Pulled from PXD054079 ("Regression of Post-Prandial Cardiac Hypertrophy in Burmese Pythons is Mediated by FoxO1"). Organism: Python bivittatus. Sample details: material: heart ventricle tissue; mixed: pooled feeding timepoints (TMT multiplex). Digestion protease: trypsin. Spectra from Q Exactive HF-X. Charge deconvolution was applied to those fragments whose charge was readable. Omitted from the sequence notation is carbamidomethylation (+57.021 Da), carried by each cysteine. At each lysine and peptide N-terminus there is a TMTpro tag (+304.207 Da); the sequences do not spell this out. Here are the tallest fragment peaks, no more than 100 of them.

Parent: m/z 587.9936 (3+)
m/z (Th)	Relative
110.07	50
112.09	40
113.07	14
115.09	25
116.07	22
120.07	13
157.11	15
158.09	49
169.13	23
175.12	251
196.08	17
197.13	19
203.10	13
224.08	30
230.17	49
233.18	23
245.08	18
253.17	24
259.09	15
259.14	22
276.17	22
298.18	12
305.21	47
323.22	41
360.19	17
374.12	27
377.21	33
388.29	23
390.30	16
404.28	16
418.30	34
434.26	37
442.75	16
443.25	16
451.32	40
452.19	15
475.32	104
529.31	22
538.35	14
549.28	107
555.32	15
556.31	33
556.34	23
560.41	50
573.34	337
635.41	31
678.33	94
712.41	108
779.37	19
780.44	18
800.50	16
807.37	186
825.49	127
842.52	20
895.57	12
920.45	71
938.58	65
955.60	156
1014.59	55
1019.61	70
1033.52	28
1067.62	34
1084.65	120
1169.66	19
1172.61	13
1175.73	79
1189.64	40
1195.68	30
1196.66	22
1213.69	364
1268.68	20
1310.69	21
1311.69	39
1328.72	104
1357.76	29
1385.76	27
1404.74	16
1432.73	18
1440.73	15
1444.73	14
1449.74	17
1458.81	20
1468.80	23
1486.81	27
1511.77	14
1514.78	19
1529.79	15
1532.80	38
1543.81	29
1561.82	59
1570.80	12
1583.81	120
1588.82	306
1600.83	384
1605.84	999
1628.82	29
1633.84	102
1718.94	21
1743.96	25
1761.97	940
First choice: EDEELLRPVTTR (very strong, 99%)
Mods: only the fixed ones
Elemental formula: C69[13C]7H129N19[15N]2O26
Intensity explained: 53%
Backbone bonds with an ion: 9 of 11
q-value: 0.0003
Observed mass: 1760.959 Da
Residues whose order the peaks leave open: L6-R7, P8-V9
Assigned peaks:
112.09: Imm-R-NH3
157.11: y1-H2O+
158.09: y1-NH3+
175.12: y1+
259.14: y2-NH3+
276.17: y2+
298.18: int PVT
305.21: cleaved tag
360.19: y3-NH3+
374.12: int DEE
377.21: y3+
434.26: b1+
549.28: b2+
555.32: y5-H2O+
556.31: y5-NH3+
573.34: y5+
678.33: b3+
712.41: y6-NH3+
779.37: a4+
807.37: b4+
825.49: y7-NH3+
842.52: y7+
920.45: b5+
938.58: y8-NH3+
955.60: y8+
1067.62: y9-NH3+
1084.65: y9+
1172.61: b7-NH3+
1189.64: b7+
1195.68: y10-H2O+
1196.66: y10-NH3+
1213.69: y10+
1268.68: b8-H2O+
1311.69: y11-NH3+
1328.72: y11+
1357.76: a9+
1385.76: b9+
1458.81: a10+
1468.80: b10-H2O+
1486.81: b10+
1761.97: p+